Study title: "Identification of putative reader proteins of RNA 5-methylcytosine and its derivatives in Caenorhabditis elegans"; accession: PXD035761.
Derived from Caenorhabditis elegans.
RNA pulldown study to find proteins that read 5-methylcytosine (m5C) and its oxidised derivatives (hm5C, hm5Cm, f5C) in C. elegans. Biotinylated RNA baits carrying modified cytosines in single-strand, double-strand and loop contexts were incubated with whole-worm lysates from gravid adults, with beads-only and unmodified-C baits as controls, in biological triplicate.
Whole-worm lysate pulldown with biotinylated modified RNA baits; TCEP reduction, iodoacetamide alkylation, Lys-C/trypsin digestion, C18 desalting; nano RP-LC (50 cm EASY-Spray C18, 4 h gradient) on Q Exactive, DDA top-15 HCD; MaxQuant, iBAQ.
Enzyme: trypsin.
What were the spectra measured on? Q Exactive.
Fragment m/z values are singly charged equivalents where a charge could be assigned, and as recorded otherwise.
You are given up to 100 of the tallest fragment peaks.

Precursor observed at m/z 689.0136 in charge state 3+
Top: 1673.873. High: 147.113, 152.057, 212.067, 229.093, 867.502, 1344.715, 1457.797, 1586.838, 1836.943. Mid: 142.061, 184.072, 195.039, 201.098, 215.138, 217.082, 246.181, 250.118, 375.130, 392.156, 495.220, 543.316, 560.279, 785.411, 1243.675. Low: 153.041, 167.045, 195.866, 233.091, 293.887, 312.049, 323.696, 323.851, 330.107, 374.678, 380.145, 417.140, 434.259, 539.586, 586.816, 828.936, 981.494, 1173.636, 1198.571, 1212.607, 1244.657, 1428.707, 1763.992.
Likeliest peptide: NNYSEITASGLRPTGQ[Deamidated]EVK (good)
PTMs: deamidation on Q16
Theoretical neutral mass: 2064.0124 Da
Mass error: +3.2 ppm
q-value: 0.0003
Protein match: Acetyl-CoA carboxylase (pod-2, H2L0M0)
Position in protein: 1047-1065
Order not shown by the fragments: S9-E17
Matched peaks: y1 = 147.11; a2 = 201.10; b2-17 = 212.07; int IT = 215.14; int SE = 217.08; b2 = 229.09; y2 = 246.18; b3-17 = 375.13; int YSE = 380.15; b3 = 392.16; y11^2 = 586.82; y15-17^2 = 785.41; y12 = 1243.68; y13 = 1344.72; y14 = 1457.80; y15 = 1586.84; y16 = 1673.87; y17 = 1836.94